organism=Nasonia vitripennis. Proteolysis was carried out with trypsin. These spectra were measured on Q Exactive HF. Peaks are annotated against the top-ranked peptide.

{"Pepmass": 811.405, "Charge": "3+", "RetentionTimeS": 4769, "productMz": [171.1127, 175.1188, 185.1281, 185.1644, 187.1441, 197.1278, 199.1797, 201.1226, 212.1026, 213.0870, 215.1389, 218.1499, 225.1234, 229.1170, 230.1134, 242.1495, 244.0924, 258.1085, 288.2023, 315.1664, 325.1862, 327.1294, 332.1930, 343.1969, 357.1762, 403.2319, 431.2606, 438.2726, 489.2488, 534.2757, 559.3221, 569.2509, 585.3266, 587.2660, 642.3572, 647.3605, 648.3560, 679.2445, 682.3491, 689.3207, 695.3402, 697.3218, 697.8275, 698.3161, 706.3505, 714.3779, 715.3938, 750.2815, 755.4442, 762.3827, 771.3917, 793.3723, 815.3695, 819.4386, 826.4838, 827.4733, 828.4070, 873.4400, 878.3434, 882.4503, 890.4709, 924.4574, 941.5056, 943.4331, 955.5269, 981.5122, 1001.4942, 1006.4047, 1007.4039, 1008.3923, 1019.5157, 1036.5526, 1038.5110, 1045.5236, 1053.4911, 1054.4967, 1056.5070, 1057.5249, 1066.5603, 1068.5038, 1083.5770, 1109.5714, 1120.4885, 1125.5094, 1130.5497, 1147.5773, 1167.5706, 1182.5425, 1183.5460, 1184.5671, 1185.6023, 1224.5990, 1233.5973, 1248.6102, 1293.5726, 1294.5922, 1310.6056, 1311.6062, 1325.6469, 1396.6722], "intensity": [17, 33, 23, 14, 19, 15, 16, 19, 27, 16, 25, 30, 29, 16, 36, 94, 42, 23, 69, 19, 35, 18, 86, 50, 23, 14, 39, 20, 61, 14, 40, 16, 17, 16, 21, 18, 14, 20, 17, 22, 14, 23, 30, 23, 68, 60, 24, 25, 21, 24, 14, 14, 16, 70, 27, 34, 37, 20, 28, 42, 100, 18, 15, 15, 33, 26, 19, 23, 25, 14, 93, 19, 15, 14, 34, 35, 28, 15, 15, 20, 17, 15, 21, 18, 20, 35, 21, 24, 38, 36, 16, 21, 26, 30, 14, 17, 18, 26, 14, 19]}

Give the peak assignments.
218.1499 y2 | 332.1930 y3 | 431.2606 y4 | 559.3221 y5 | 706.3505 y6 | 819.4386 y7 | 890.4709 y8 | 1019.5157 y9 | 1147.5773 y10 | 1248.6102 y11 | 924.4574 y16(2+) | 1045.5236 y18(2+) | 242.1495 b2 | 343.1969 b3 | 585.3266 b5 | 828.4070 b7 | 941.5056 b8 | 1056.5070 b9 | 1184.5671 b10 | 201.1226 y2-NH3 | 315.1664 y3-NH3 | 642.3572 y6-CH4SO | 689.3207 y6-NH3 | 755.4442 y7-CH4SO | 873.4400 y8-NH3 | 1001.4942 y9-H2O | 1083.5770 y10-CH4SO | 1130.5497 y10-NH3 | 225.1234 b2-NH3 | 325.1862 b3-H2O | 438.2726 b4-H2O | 682.3491 b6-NH3 | 1038.5110 b9-H2O | 1167.5706 b10-NH3 | 1396.6722 b12-NH3 | 185.1281 internal AL | 187.1441 internal TI-CO | 197.1278 internal TI-H2O | 212.1026 internal QT-H2O | 215.1389 internal TI | 229.1170 internal LD | 230.1134 internal QT | 244.0924 internal EN | 258.1085 internal QE | 357.1762 internal IEN

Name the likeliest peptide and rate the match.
{"IQTIENELDQTQEALM[Oxidation]QVNAK": "99%"}

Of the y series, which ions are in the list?
y2, y3, y4, y5, y6, y7, y8, y9, y10, y11, y16 and y18.

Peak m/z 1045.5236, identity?
m/z 1045.5236 is due to y18(2+), that is, the last 18 residues (IENELDQTQEALMQVNAK), charge 2+.

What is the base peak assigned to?
m/z 890.4709 is assigned as y8, that is, the last 8 residues (ALMQVNAK), charge 1+.

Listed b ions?
b2, b3, b5, b7, b8, b9 and b10.